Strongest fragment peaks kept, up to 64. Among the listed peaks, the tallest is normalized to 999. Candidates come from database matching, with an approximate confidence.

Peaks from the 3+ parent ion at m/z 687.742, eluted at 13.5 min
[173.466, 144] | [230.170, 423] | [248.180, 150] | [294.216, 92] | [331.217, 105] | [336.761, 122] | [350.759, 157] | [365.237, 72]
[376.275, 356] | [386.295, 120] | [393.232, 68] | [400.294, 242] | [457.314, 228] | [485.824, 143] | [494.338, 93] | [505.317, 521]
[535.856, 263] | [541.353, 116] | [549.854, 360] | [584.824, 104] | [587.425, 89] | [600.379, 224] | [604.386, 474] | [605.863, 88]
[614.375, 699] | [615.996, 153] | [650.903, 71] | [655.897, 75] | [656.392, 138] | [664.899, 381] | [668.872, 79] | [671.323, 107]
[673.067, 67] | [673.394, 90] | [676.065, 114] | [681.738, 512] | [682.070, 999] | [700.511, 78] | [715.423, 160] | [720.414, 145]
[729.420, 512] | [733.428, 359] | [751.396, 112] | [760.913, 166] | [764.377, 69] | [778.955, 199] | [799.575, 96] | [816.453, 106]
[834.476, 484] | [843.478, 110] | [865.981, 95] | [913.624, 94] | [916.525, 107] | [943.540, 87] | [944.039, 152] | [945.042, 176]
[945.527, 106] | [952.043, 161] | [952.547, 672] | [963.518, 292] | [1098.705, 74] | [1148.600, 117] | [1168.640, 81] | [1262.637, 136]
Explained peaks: whole tag at 230.170, b1++ at 294.216, b2++ at 350.759, y1 at 376.275, b3++ at 400.294, b4++ at 457.314, b5++ at 485.824, y2 at 505.317, b6++ at 549.854, b1 at 587.425, y3 at 604.386, b7-NH3++ at 605.863, b7++ at 614.375, b8-H2O++ at 655.897, b8-NH3++ at 656.392, b8++ at 664.899, precursor-H2O+++ at 681.738, precursor-NH3+++ at 682.070, b2 at 700.511, y4-H2O at 715.423, b9-H2O++ at 720.414, b9++ at 729.420, y4 at 733.428, b10++ at 778.955, b3 at 799.575, y5 at 834.476, b11++ at 843.478, b4 at 913.624, y6 at 963.518, b6 at 1098.705, y8 at 1148.600, y9 at 1262.637
Putative IDs:
- [TMT6plex]-K[TMT6plex]IVNGQETEVEK[TMT6plex] (prob. 99%)
Formula: C82[13C]12H160N19[15N]3O28 | Theoretical neutral mass: 2060.2086 Da | Explained intensity: 67% | Bond coverage: 11 of 11 | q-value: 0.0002 | Protein match: AMP-dependent synthetase/ligase domain-containing protein (CTHT_0030170, G0S3P9) | Protein positions: 89-100 | Organism: Chaetomium thermophilum | Stretches of unproven order: none

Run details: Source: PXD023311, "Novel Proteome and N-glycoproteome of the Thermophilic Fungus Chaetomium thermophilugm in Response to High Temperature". Derived from Thermochaetoides thermophila. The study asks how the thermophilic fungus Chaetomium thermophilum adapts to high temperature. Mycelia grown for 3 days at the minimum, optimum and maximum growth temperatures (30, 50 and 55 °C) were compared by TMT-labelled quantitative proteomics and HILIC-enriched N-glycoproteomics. Sample details: strain: CGMCC 3.17990; material: mycelium; medium: CCM medium; time: 3 days growth; temperature: 30, 50 and 55 °C mixed in one TMT set; fraction: 14. Digestion was done with trypsin. Mass spectrometer Q Exactive Plus, fragmentation HCD.